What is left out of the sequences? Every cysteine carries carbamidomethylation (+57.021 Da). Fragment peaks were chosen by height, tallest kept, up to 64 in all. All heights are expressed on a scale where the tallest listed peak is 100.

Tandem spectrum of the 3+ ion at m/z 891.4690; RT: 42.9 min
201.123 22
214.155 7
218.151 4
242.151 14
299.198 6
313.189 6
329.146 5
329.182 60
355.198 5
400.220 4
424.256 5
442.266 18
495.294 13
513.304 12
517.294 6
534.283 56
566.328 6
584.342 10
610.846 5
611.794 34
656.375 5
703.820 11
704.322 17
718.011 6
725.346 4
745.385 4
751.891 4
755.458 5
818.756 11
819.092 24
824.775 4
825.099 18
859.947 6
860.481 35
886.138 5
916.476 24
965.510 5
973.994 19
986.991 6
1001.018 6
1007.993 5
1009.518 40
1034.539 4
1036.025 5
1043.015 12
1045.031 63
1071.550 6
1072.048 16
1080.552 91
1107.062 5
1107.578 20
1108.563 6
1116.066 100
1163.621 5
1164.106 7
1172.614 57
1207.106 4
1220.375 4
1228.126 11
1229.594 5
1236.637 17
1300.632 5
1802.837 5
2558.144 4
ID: SLQLAAAADLSENKREDGSAKQELK (99%)
Calculated monoisotopic mass: 2671.3777 Da; Error: +2.8 ppm; Protein match: PR domain zinc finger protein 2 (PRDM2, Q13029); Residues: 1652-1676
Annotated peaks:
201.123 b2
214.155 internal LQ-CO
242.151 internal LQ
313.189 internal QLA
329.146 internal AAAD
329.182 b3
424.256 b4-H2O
442.266 b4
495.294 b5-H2O
513.304 b5
517.294 y4
566.328 b6-H2O
584.342 b6
751.891 y13^2
859.947 y15^2
860.481 y8
916.476 y16^2
973.994 y17^2
1009.518 y18^2
1036.025 y19-H2O^2
1045.031 y19^2
1071.550 y20-H2O^2
1072.048 y20-NH3^2
1080.552 y20^2
1107.062 y21-H2O^2
1116.066 y21^2
1163.621 y22-H2O^2
1164.106 y22-NH3^2
1172.614 y22^2
1207.106 b23^2
1228.126 y23-NH3^2
1236.637 y23^2

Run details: The sample originates from Homo sapiens. Sample conditions: strain: U2OS; treatment: hydroxyurea; time: 2 h; extract: His10-SUMO-2 conjugate purification (denaturing). Proteins were subjected to digestion with trypsin. Ion dissociation was performed by HCD.